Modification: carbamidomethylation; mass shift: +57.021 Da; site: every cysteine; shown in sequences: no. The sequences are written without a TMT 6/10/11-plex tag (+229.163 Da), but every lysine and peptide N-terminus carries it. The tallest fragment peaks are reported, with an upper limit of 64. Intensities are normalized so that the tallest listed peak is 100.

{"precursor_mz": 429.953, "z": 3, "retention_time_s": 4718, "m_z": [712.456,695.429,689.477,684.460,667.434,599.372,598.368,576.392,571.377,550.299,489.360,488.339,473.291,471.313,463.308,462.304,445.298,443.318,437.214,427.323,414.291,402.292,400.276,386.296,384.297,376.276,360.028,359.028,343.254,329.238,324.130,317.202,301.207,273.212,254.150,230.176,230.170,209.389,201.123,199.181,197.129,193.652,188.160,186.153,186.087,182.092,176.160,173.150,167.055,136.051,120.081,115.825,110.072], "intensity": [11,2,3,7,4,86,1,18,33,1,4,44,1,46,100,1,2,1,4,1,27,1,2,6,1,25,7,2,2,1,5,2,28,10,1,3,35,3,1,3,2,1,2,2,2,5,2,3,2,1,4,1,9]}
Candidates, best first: {"ALGQLISK": 0.99}
Modifications: only the fixed ones | Molecular formula: C53[13C]8H108N12[15N]2O15 | Calculated mass: 1286.8328 Da | Precursor neutral mass: 1286.837 Da | Order taken from the database: none
Fragment ions: y1 at 376.276, y2 at 463.308, y3 at 576.392, y4 at 689.477, b1 at 301.207, b2 at 414.291, b3 at 471.313, b4 at 599.372, b5 at 712.456, y2-H2O at 445.298, b5-NH3 at 695.429, a1 at 273.212, a2 at 386.296, a3 at 443.318, a4 at 571.377, a5 at 684.460, internal-GQ at 186.087, internal-IS at 201.123, tag ion at 230.170

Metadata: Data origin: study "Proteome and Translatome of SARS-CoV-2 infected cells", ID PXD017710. Organism(s): Homo sapiens. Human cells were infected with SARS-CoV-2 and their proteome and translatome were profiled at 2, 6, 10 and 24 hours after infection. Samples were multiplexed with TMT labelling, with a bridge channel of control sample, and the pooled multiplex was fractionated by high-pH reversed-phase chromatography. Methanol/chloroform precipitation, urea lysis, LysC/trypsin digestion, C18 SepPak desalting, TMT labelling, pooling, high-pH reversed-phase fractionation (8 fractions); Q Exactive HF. Sample conditions: run type: fraction series; material: cells; fraction: 7. Proteins were digested with trypsin. The measurements used Q Exactive HF as the mass spectrometer and HCD for fragmentation.